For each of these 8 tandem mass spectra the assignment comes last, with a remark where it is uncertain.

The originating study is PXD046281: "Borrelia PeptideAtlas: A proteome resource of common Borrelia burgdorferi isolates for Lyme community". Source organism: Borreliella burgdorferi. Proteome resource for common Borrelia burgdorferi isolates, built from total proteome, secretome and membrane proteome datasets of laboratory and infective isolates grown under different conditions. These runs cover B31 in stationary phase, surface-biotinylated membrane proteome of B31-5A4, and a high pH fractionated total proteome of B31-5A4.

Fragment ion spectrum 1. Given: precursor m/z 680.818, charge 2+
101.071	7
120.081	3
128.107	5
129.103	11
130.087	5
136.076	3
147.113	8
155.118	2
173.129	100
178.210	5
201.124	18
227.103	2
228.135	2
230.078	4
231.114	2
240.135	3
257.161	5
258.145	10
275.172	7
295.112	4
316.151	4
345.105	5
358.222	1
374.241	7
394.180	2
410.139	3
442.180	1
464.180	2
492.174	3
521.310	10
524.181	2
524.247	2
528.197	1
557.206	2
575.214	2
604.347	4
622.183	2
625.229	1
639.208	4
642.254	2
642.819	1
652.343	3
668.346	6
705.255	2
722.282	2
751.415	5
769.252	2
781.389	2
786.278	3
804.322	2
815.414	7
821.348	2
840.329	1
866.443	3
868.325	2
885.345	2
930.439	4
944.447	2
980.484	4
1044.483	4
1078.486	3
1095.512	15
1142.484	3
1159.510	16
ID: TVDNDFM[Oxidation]FVQK selected as M+1, probability 99%
Molecular formula: C60H90N14O20S; Calculated monoisotopic mass: 1358.6177 Da; Explained intensity: 81%; Cleavages seen: 9 of 10
Ions assigned: a2 = 173.129 | b2 = 201.124 | y9 = 1159.510 | y9-64 = 1095.512 | y1-18 = 129.103 | y4 = 521.310 | y2-17 = 258.145 | y1 = 147.113 | y2 = 275.172 | y3 = 374.241 | immonium Q = 101.071 | y6 = 815.414 | y5 = 668.346 | y2-18 = 257.161 | int. DND = 345.105 | y6-64 = 751.415 | y1-17 = 130.087 | y8 = 1044.483 | int. FM[Oxidation] = 295.112 | y8-64 = 980.484 | y7 = 930.439 | int. DN = 230.078 | y5-64 = 604.347 | b3 = 316.151 | immonium F = 120.081 | y7-64 = 866.443 | y9-17 = 1142.484 | int. DNDF = 492.174 | int. DFM[Oxidation] = 410.139 | int. VQ = 228.135 | int. M[Oxidation]FV = 394.180 | int. DFM[Oxidation]F = 557.206 | int. NDFM[Oxidation] = 524.181 | b5-17 = 528.197 | int. FM[Oxidation]F = 442.180

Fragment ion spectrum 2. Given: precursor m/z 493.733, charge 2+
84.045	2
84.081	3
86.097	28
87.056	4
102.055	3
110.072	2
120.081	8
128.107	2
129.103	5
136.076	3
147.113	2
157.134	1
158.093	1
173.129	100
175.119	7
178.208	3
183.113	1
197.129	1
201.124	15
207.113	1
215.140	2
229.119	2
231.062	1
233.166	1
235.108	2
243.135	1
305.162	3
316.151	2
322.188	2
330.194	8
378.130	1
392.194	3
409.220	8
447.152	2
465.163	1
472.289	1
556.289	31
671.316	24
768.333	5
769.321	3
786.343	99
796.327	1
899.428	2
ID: SLN[Deamidated]TIT[Phospho]TR, probability 45%; alternatively SLN[Deamidated]TITT[Phospho]R, probability 40%; alternatively SLN[Deamidated]T[Phospho]ITTR, probability 15%
Ions assigned under the best match: a2 = 173.129 | y6 = 786.343 | immonium L/I = 86.097 | y5 = 671.316 | b2 = 201.124 | y1 = 175.119 | y6-18 = 768.333 | y6-17 = 769.321 | b3 = 316.151 | int. TI = 215.140 | y7 = 899.428 | int. LN[Deamidated] = 229.119 | y1-17 = 158.093 | y4-98 = 472.289 | int. TI-18 = 197.129 | b2-18 = 183.113

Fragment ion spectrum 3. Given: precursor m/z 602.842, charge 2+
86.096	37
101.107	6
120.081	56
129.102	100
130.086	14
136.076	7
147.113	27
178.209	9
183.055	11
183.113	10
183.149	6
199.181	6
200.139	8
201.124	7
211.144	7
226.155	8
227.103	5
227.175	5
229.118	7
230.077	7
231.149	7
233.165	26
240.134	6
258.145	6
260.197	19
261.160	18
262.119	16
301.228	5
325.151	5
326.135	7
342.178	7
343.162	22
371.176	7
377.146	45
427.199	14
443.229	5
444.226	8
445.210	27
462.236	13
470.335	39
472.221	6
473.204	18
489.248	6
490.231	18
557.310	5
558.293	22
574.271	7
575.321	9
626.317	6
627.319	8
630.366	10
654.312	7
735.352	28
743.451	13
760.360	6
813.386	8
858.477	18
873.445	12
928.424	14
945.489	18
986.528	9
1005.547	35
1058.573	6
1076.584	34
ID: not identified

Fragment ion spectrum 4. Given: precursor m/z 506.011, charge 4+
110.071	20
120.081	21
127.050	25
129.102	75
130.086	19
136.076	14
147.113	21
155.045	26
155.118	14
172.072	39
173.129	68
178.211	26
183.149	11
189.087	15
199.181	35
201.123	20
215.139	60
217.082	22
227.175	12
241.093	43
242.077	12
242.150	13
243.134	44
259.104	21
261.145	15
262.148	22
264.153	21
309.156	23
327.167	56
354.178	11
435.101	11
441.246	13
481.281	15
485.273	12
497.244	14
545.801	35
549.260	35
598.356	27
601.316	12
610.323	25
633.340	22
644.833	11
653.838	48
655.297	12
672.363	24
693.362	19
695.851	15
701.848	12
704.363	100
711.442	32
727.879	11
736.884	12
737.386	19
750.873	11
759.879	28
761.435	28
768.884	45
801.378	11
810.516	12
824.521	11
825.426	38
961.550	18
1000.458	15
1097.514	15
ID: GNSILETSEESIKKPM[Oxidation]NK, probability 99%
Molecular formula: C84H145N23O32S; Calculated monoisotopic mass: 2020.0147 Da; Explained intensity: 68%; Cleavages seen: 12 of 17
Ions assigned: y12^2 = 704.363 | y1-18 = 129.102 | int. SI-28 = 173.129 | int. LE-28 = 215.139 | y11^2 = 653.838 | y13^2 = 768.884 | int. LE = 243.134 | b3-18 = 241.093 | b2 = 172.072 | y14^2 = 825.426 | int. IL-28 = 199.181 | y9^2 = 545.801 | y13-18^2 = 759.879 | y6 = 761.435 | b2-17 = 155.045 | y10^2 = 610.323 | y12-64^2 = 672.363 | int. SE = 217.082 | y5 = 633.340 | b3 = 259.104 | y1 = 147.113 | int. SI = 201.123 | y13-64^2 M+1 = 737.386 | y1-17 = 130.086 | y8 = 961.550 | int. TS = 189.087 | y8^2 = 481.281 | y12-17^2 = 695.851 | y4-64 = 441.246 | int. IL = 227.175 | y10-18^2 = 601.316 | b3-17 = 242.077 | y13-64^2 = 736.884 | b5 = 485.273 | y7-64 = 810.516 | b4-18 = 354.178 | y11-18^2 = 644.833

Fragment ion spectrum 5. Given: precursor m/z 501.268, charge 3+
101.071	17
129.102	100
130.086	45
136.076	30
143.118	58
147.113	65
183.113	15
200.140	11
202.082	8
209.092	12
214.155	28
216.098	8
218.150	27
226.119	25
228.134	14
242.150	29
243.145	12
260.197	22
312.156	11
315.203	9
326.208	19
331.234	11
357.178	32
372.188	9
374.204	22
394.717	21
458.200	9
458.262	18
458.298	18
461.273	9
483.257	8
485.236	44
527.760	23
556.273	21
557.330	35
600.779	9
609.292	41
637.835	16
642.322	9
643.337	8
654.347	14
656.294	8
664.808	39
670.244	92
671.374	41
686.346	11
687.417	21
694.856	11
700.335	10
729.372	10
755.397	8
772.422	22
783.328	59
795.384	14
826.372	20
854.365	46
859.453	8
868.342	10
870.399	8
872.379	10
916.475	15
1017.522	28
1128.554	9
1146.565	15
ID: KNEIYPVPN[Deamidated]N[Deamidated]IAK, probability 98%
Molecular formula: C68H108N16O22; Calculated monoisotopic mass: 1500.7824 Da; Explained intensity: 25%; Cleavages seen: 6 of 12
Ions assigned: y1-18 = 129.102 | y1 = 147.113 | y1-17 = 130.086 | immonium Y = 136.076 | y9 = 1017.522 | y2 = 218.150 | b2-17 = 226.119 | b2 = 243.145 | y3 = 331.234 | y2-18 = 200.140 | b3 = 372.188

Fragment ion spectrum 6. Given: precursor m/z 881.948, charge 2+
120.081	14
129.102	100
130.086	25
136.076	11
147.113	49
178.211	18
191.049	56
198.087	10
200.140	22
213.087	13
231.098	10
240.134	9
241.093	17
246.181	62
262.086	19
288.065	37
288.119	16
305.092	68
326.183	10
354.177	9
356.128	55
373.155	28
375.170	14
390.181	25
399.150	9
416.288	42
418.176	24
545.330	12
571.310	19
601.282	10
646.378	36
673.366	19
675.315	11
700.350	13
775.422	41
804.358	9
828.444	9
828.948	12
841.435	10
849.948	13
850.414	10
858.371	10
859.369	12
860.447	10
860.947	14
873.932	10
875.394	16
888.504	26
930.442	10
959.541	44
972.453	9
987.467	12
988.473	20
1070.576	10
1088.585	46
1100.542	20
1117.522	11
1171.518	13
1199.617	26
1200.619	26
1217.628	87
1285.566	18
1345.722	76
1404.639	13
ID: [Acetyl]-M[Oxidation]N[Deamidated]IKEEAIETEGIVK, probability 90%
Molecular formula: C75H127N17O29S; Calculated monoisotopic mass: 1761.8706 Da; Explained intensity: 52%; Cleavages seen: 11 of 14
Ions assigned: y1-18 = 129.102 | y11 = 1217.628 | y12 = 1345.722 | y2 = 246.181 | y1 = 147.113 | y10 = 1088.585 | y9 = 959.541 | y4 = 416.288 | y7 = 775.422 | y6 = 646.378 | y11-18 M+1 = 1200.619 | y11-18 = 1199.617 | y8 = 888.504 | y1-17 = 130.086 | b8 = 988.473 | y12^2 = 673.366 | int. TEG = 288.119 | int. ET-18 = 213.087 | prec-64^2 = 849.948 | y5 = 545.330 | y10-18 = 1070.576 | int. ET = 231.098

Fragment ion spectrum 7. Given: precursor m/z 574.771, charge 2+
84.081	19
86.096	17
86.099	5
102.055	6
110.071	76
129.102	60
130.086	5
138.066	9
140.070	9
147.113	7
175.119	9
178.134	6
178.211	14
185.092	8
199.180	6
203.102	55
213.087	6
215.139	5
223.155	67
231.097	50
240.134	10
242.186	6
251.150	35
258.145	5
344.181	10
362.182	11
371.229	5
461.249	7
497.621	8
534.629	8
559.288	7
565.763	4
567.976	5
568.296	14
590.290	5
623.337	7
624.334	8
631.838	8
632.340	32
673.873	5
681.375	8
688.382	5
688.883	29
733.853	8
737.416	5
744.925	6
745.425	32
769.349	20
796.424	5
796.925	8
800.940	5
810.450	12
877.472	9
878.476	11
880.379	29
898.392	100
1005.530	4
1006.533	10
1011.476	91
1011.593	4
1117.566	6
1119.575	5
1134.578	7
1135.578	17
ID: HLNLLN[Deamidated]T[Phospho]N[Deamidated]K, probability 40%; alternatively HLN[Deamidated]LLN[Deamidated]T[Phospho]NK, probability 30%; alternatively HLN[Deamidated]LLNT[Phospho]N[Deamidated]K, probability 20%
Ions assigned under the best match: y7 = 898.392 | y8 = 1011.476 | immonium H = 110.071 | a2 = 223.155 | y1-18 = 129.102 | b2 = 251.150 | y7-18 = 880.379 | immonium K-17 = 84.081 | immonium L/I = 86.096 | b4-17 = 461.249 | y1 = 147.113 | y1-17 = 130.086 | b6-18 = 688.382 | prec-18^2 = 565.763

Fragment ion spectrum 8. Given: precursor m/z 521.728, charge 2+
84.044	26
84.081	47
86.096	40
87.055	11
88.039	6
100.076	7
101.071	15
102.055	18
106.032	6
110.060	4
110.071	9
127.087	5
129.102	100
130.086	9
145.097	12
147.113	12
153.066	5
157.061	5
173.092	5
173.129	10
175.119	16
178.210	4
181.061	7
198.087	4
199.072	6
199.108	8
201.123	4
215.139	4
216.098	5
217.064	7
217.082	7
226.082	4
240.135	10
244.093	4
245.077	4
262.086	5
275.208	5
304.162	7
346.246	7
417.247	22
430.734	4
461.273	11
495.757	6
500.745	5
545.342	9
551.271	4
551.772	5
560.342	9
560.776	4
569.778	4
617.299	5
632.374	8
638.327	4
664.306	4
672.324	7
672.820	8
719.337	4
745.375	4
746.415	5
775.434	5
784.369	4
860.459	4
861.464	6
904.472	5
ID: none found